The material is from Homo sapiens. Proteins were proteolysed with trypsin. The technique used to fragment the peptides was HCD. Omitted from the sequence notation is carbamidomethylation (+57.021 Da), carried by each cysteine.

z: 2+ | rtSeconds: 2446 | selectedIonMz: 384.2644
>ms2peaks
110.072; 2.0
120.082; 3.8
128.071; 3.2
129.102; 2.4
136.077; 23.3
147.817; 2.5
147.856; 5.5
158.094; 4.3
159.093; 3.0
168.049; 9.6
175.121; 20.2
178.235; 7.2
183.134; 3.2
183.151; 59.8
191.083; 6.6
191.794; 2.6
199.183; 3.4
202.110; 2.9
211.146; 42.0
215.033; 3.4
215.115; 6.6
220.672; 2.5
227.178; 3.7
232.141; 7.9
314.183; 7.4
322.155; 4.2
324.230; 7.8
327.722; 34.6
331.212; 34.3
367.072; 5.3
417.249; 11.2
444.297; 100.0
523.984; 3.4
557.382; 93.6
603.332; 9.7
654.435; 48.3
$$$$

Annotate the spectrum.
[(175.121, "y1"), (232.141, "y2"), (444.297, "y4"), (654.435, "y6"), (327.722, "y6^2"), (227.178, "b2"), (324.230, "b3"), (158.094, "y1-NH3"), (215.115, "y2-NH3"), (199.183, "a2"), (183.151, "int(LP-CO)"), (211.146, "int(LP)")]

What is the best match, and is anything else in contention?
1. LLPVLGR [85%]
2. none of these [15%]

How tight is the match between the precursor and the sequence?
Taking 384.2605 as the calculated m/z, the error equals +10.1 ppm.

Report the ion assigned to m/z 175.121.
The signal at m/z 175.121 is annotated y1: the last residue (R), charge 1+.

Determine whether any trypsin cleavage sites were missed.
No missed sites.

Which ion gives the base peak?
It is y4 at m/z 444.297: the last 4 residues (VLGR), charge 1+.